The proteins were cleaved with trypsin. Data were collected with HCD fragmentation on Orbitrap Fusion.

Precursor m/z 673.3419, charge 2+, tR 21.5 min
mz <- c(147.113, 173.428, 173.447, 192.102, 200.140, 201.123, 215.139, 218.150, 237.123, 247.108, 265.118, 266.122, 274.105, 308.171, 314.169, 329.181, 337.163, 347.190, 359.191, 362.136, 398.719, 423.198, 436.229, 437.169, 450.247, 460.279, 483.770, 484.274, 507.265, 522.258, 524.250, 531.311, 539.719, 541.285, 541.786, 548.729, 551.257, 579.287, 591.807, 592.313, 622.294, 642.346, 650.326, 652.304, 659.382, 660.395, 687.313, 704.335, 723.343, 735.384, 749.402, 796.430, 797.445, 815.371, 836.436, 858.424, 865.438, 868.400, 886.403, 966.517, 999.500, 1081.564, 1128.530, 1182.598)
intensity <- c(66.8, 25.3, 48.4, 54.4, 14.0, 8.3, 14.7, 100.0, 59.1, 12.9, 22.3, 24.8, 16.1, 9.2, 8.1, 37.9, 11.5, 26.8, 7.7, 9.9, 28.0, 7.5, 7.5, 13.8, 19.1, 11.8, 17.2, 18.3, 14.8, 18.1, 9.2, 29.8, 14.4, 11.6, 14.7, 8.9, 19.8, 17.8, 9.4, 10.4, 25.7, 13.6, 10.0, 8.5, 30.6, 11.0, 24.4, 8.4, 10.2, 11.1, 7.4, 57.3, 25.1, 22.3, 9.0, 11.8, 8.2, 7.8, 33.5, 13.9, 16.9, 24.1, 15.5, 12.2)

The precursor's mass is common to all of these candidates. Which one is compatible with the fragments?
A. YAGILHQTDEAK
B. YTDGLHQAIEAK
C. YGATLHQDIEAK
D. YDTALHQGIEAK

Selected: B, YTDGLHQAIEAK.

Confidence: secure
Annotation: y1 (147.113), y2 (218.150), y3 (347.190), y4 (460.279), y5 (531.311), y6 (659.382), y7 (796.430), y7(2+) (398.719), y9(2+) (483.770), y10 (1081.564), y10(2+) (541.285), y11 (1182.598), y11(2+) (591.807), b2 (265.118), b4 (437.169), b6 (687.313), b7 (815.371), b8 (886.403), b9 (999.500), b10 (1128.530), y2-H2O (200.140), y2-NH3 (201.123), y3-H2O (329.181), y6-NH3 (642.346), b2-H2O (247.108), b3-H2O (362.136), b8-H2O (868.400), a2 (237.123), internal HQ (266.122), internal TDG (274.105), internal GLH (308.171), internal AIE (314.169), internal HQA (337.163), internal DGLH (423.198), internal GLHQ (436.229), internal LHQA (450.247), y9(2+)+i (484.274), y10(2+)+i (541.786), y11(2+)+i (592.313)